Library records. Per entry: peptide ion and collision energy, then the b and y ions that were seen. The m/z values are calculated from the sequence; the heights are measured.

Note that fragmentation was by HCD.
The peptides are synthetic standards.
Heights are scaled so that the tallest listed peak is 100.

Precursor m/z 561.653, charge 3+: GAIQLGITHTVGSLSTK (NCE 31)
(129.066,9)[b2]  (147.113,17)[y1]  (242.150,62)[b3]  (248.160,11)[y2]  (335.193,11)[y3]  (370.208,14)[b4]
(448.277,3)[y4]  (465.256,19)[y9^2]  (483.293,6)[b5]  (515.780,35)[y10^2]  (535.309,3)[y5]  (546.314,2)[b11^2]
(572.322,8)[y11^2]  (592.330,34)[y6]  (600.833,91)[y12^2]  (657.375,100)[y13^2]  (691.398,17)[y7]  (721.404,33)[y14^2]
(777.946,11)[y15^2]  (792.446,30)[y8]  (929.505,17)[y9]  (1030.553,15)[y10]  (1200.658,8)[y12]

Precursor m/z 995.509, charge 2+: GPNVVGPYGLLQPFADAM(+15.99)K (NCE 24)
(147.113,3)[y1]  (155.081,1)[b2]  (269.124,11)[b3]  (294.148,5)[y2]  (365.185,13)[y3]  (368.193,38)[b4]
(467.261,53)[b5]  (480.212,13)[y4]  (524.283,25)[b6]  (551.249,8)[y5]  (762.382,13)[y14^2]  (784.399,7)[b8]
(795.371,77)[y7]  (811.916,6)[y15^2]  (841.420,4)[b9]  (861.450,4)[y16^2]  (923.429,17)[y8]  (954.504,11)[b10]
(966.998,3)[y18^2]  (1036.513,16)[y9]  (1067.588,16)[b11]  (1149.597,5)[y10]  (1195.647,37)[b12]  (1206.619,18)[y11]
(1369.682,3)[y12]  (1439.768,5)[b14]  (1466.735,41)[y13]  (1510.805,4)[b15]  (1523.756,100)[y14]  (1622.825,33)[y15]
(1625.832,3)[b16]

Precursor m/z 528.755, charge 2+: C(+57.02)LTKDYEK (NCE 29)
(147.113,73)[y1]  (274.122,25)[b2]  (276.155,7)[y2]  (375.170,12)[b3]  (392.198,11)[y6^2]  (439.219,45)[y3]
(448.740,9)[y7^2]  (554.246,11)[y4]  (618.292,13)[b5]  (682.341,27)[y5]  (781.355,14)[b6]  (783.388,100)[y6]
(896.472,9)[y7]  (910.398,30)[b7]

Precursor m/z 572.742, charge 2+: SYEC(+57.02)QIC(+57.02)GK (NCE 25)
(147.113,2)[y1]  (204.134,20)[y2]  (251.103,45)[b2]  (364.165,32)[y3]  (380.145,14)[b3]  (383.173,3)[y6^2]
(447.694,18)[y7^2]  (477.249,19)[y4]  (529.226,13)[y8^2]  (540.176,4)[b4]  (605.308,15)[y5]  (668.234,5)[b5]
(765.338,57)[y6]  (781.319,4)[b6]  (894.381,100)[y7]  (941.349,3)[b7]

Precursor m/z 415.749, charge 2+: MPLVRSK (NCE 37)
(147.113,3)[y1]  (229.101,2)[b2]  (234.145,4)[y2]  (301.703,2)[y5^2]  (342.185,5)[b3]  (350.229,44)[y6^2]
(390.246,10)[y3]  (489.314,67)[y4]  (602.398,100)[y5]  (699.451,98)[y6]

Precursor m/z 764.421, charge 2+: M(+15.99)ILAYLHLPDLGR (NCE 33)
(175.119,71)[y1]  (261.127,41)[b2]  (345.224,64)[y3]  (374.211,50)[b3]  (445.248,13)[b4]  (542.301,25)[y9^2]
(557.304,84)[y5]  (608.311,26)[b5]  (634.362,30)[y11^2]  (670.388,40)[y6]  (807.447,100)[y7]  (858.454,10)[b7]
(920.531,50)[y8]  (1083.595,51)[y9]  (1154.632,53)[y10]  (1267.716,31)[y11]

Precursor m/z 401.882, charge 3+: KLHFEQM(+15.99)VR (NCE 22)
(175.119,27)[y1]  (190.126,4)[b3^2]  (211.115,2)[y3^2]  (242.186,7)[b2]  (263.660,6)[b4^2]  (274.187,34)[y2]
(275.144,11)[y4^2]  (328.182,56)[b5^2]  (339.666,6)[y5^2]  (379.245,54)[b3]  (392.211,21)[b6^2]  (413.200,58)[y6^2]
(421.223,58)[y3]  (465.729,10)[b7^2]  (481.729,41)[y7^2]  (515.263,4)[b8^2]  (526.314,9)[b4]  (538.271,79)[y8^2]
(549.281,100)[y4]  (655.356,7)[b5]  (678.324,30)[y5]  (783.415,2)[b6]  (825.392,17)[y6]